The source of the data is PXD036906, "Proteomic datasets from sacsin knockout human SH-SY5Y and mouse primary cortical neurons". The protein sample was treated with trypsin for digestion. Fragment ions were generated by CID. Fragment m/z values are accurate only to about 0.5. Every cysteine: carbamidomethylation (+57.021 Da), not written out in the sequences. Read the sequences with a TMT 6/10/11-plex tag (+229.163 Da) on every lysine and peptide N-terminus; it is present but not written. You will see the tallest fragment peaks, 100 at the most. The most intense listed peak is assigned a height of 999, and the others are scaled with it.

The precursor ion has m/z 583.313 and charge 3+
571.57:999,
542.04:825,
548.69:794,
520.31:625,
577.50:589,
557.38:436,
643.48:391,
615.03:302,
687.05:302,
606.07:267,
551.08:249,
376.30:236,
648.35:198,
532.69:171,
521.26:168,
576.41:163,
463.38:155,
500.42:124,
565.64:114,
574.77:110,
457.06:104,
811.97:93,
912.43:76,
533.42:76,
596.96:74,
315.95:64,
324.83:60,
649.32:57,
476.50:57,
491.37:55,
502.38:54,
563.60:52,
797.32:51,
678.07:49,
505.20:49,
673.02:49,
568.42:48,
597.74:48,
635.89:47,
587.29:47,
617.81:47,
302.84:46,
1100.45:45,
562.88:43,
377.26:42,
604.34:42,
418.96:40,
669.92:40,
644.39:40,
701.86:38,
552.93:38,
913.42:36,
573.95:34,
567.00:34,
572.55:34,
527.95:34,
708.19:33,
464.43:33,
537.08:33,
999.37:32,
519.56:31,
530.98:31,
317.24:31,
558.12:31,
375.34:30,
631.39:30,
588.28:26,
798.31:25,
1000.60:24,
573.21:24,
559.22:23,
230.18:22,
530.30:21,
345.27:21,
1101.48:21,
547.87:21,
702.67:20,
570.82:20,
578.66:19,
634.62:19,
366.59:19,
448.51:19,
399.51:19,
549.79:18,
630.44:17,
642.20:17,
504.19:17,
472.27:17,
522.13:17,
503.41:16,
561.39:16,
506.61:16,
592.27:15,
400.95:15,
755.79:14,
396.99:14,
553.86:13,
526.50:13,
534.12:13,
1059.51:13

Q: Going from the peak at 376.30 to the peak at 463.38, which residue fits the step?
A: The separation is 87.08, consistent with serine (S) at residue mass 87.03.

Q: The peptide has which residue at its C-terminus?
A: Lysine [K].

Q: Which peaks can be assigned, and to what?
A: 376.30: y1 +K; 463.38: y2 +S; 520.31: y3 +G; 648.35: y4 +Q; 532.69: y8²⁺; 587.29: b3 +NQD; 912.43: b6 +PLD; 457.06: b6²⁺; 500.42: b7²⁺ +S; 1100.45: b8 +T; 551.08: b8²⁺; 615.03: b9²⁺ +Q; 643.48: b10²⁺ +G; 687.05: b11²⁺ +S; 631.39: y4-NH3; 542.04: b8-H2O²⁺; 606.07: b9-H2O²⁺; 577.50: prec-H2O³⁺; 377.26: y1 isotope; 464.43: y2 isotope; 521.26: y3 isotope; 649.32: y4 isotope; 913.42: b6 isotope; 1101.48: b8 isotope

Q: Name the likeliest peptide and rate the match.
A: NQDPLDSTQGSK, 99%

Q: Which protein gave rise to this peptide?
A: WASH complex subunit 2 (Washc2, Q6PGL7), residues 910 to 921.

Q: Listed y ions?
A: y1, y2, y3, y4 and y8.